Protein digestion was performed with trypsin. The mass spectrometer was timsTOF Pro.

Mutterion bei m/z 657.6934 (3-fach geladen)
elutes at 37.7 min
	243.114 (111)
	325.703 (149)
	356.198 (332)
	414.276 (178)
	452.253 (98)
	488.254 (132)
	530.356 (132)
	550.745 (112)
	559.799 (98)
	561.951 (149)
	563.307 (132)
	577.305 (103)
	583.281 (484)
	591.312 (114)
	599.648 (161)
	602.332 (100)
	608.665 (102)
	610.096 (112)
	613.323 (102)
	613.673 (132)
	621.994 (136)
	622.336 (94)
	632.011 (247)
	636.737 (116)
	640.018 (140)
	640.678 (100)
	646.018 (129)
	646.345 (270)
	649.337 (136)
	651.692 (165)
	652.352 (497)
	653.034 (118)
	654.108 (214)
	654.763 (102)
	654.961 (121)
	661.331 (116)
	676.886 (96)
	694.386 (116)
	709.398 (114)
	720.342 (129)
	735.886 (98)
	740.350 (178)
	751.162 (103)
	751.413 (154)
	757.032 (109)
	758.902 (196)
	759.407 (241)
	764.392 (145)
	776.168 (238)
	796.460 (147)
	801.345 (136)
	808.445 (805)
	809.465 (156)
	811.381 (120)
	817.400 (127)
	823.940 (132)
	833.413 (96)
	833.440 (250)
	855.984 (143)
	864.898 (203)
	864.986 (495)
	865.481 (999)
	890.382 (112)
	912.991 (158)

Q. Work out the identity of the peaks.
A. y5 583.28 | y6 720.34 | y7 833.41 | y12^2 694.39 | y13^2 758.90 | y14^2 808.45 | y15^2 864.99 | b3 356.20 | b16^2 912.99 | y15-18^2 855.98 | precursor-18^3 651.69 | y13^2 M+1 759.41 | y15^2 M+1 865.48

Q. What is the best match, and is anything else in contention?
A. NQLVEVEKVVLHPDHSK
Match confidence: high, 99%

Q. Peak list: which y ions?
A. y5, y6, y7, y12, y13, y14 and y15.

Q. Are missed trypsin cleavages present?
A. 1 found, after K8.